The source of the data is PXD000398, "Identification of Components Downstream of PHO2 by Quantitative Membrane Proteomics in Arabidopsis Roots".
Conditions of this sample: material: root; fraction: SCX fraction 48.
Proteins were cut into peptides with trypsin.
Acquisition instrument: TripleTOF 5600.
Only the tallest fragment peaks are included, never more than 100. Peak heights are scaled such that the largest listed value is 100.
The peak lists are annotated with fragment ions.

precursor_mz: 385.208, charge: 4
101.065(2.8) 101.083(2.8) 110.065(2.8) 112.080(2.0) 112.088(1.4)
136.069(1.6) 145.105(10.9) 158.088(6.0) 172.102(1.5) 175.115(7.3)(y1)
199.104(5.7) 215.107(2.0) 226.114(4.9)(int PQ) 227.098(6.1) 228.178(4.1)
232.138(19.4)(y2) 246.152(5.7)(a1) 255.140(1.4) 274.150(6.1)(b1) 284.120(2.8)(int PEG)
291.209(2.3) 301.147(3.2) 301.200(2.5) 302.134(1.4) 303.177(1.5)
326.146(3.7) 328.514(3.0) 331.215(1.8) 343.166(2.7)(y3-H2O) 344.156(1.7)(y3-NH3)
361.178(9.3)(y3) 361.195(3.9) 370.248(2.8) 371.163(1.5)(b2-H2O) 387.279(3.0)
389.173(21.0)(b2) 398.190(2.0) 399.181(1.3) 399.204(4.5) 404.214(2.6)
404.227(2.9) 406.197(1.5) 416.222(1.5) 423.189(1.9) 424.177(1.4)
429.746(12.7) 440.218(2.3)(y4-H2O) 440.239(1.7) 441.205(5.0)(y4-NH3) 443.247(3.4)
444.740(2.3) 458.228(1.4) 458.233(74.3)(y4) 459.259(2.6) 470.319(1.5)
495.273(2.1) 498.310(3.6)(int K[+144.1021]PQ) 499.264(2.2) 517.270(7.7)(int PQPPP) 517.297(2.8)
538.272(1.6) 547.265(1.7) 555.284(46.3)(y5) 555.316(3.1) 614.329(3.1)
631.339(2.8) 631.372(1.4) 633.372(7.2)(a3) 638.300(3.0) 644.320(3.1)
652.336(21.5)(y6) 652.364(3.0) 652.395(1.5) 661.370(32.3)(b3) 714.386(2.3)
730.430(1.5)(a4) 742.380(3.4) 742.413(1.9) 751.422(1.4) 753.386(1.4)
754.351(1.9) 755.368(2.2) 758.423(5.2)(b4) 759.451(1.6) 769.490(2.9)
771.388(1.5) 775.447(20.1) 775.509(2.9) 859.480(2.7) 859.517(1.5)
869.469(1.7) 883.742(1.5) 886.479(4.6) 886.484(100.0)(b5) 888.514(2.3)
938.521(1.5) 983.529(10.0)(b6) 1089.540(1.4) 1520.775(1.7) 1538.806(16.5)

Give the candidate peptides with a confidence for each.
[+144.1021]-EDK[+144.1021]PQPPPEGR, 0.99